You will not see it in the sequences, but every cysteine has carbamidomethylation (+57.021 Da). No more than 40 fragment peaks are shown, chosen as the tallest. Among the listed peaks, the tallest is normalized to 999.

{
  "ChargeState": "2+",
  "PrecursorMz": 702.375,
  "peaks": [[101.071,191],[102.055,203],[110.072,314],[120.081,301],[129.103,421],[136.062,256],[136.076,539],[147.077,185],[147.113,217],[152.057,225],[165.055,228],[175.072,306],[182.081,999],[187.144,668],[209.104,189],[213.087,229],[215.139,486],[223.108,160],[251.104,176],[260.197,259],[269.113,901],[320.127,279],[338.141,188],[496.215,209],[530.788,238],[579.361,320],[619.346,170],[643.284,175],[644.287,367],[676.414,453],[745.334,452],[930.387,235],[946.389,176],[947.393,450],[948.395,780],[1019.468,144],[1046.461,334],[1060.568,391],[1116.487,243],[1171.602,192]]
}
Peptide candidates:
  TLEPSEKPFDLK (fairly high, 85%)
  other (very low, 15%)
Mods: none
Chemical formula: C64H102N14O21
Cleavages seen: 5 of 11
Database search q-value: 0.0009
From protein: Coatomer subunit gamma-1 (Copg1, Q9QZE5)
Neutral mass: 1402.735 Da
Specificity: one end was not made by the enzyme
Order not shown by the fragments: T1-L2, P4-K7, P8-D10
Peak identities:
- imm(E), 102.055
- imm(F), 120.081
- y1-H2O, 129.103
- y1, 147.113
- a2, 187.144
- b2, 215.139
- y2, 260.197
- y9^2, 530.788
- y5, 619.346
- y9, 1060.568
- y10-H2O, 1171.602

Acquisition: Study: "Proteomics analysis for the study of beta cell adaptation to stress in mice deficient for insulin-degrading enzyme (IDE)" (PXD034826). Origin (species): Mus musculus. Recorded for this sample: strain: NOD; material: pancreatic islets. Proteolysis was carried out with trypsin. The experiment used timsTOF as its mass spectrometer. Processing: isotope clusters collapsed and converted to charge 1; other peaks left as measured.